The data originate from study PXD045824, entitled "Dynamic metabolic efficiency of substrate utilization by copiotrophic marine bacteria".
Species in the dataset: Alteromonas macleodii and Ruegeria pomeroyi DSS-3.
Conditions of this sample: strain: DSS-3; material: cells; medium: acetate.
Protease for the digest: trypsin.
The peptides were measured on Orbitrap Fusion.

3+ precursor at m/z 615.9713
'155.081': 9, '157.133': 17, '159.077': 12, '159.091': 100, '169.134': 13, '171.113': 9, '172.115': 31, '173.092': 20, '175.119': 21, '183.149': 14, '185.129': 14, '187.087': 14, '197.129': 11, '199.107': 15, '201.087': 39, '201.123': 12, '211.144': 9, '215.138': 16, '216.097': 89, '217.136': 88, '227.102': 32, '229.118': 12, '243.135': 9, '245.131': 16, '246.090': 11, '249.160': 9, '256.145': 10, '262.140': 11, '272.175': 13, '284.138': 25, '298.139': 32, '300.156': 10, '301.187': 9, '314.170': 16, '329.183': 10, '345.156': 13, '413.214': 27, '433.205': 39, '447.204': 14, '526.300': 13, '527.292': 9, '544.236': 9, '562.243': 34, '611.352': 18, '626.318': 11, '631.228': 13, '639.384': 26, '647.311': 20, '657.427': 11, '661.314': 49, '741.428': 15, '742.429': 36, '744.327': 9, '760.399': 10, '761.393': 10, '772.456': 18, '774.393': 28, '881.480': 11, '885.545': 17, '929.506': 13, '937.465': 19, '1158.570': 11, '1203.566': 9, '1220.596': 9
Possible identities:
* TNIPEAPWYIVEGNDK [0.99]
Mods: none
Calculated monoisotopic mass: 1844.8945 Da
Error: -1.3 ppm
Share of listed intensity explained: 36%
Backbone bonds with an ion: 9 of 15
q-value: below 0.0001
Source protein: NDP-polyphosphate phosphotransferase 1 (SPO0224, Q5LX16)
Location: 239-254
Organism: Ruegeria pomeroyi
Precursor neutral mass: 1844.892 Da
Fragment annotation:
159.091  imm. W
216.097  b2
262.140  y2
298.139  PEA internal
301.187  a3
329.183  b3
433.205  y4
447.204  PWY internal
544.236  y5-H2O
562.243  y5
626.318  b6
661.314  y6
774.393  y7
937.465  y8
1203.566  y10-NH3
1220.596  y10